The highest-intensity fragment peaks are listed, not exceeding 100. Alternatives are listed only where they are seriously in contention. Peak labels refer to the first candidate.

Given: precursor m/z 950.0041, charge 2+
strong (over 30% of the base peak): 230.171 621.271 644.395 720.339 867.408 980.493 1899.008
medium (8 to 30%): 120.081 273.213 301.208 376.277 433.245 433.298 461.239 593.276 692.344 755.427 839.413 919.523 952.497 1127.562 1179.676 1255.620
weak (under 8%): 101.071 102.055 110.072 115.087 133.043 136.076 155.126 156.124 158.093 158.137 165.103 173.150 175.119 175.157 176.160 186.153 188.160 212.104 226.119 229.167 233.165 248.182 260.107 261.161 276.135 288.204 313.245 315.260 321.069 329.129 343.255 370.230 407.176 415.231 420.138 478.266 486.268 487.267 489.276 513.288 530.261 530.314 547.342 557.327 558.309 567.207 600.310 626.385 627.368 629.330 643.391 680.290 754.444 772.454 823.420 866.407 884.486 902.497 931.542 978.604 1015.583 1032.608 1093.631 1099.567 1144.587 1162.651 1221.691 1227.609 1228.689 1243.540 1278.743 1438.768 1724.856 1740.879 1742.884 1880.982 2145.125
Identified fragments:
ion	m/z
imm(Q)	101.071
imm(F)	120.081
imm(C(cam))	133.043
PN internal	212.104
QP internal	226.119
whole tag	230.171
FI-CO internal	233.165
C(+57.02)V internal	260.107
FI internal	261.161
a1	273.213
FQ internal	276.135
b1	301.208
C(+57.02)C(+57.02) internal	321.069
y1	376.277
C(+57.02)VF internal	407.176
C(+57.02)C(+57.02)V internal	420.138
a2	433.245
y2	433.298
b2	461.239
y3-NH3	530.314
y3	547.342
C(+57.02)C(+57.02)VF internal	567.207
a3	593.276
b3	621.271
y4-H2O	626.385
y4-NH3	627.368
y4	644.395
a4	692.344
b4	720.339
y5-NH3	755.427
y5	772.454
a5	839.413
b5	867.408
y6-NH3	902.497
y6	919.523
a6	952.497
b6	980.493
y7-NH3	1015.583
y7	1032.608
a7	1099.567
b7	1127.562
y8-NH3	1162.651
y8	1179.676
b8	1255.620
y9	1278.743
y10	1438.768
prec	1899.008
Sequences that fit:
* (+229.16)-AC(+57.02)C(+57.02)VFIFQPNGK(+229.16), probability 99%
Chemical formula: C80[13C]8H137N19[15N]2O21S2
Theoretical neutral mass: 1897.9948 Da
Mass error: -0.6 ppm
Bonds covered: 11 of 11
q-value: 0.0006
Observed mass: 1897.994 Da

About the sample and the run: The origin of the sample is Homo sapiens. Conditions of this sample: strain: iPSC line with NKX2-1 GFP and SFTPC tdTomato reporters; material: iPSC-derived alveolar epithelial type 2 cells; genotype: doxycycline-inducible KRAS G12D in AAVS1; extract: whole proteome; tmt mix: doxycycline vs vehicle. The protease used was trypsin. Data acquired on Q Exactive HF-X. Peaks come from MaxQuant's processed lists, in which most multiply charged fragments are given as 1+.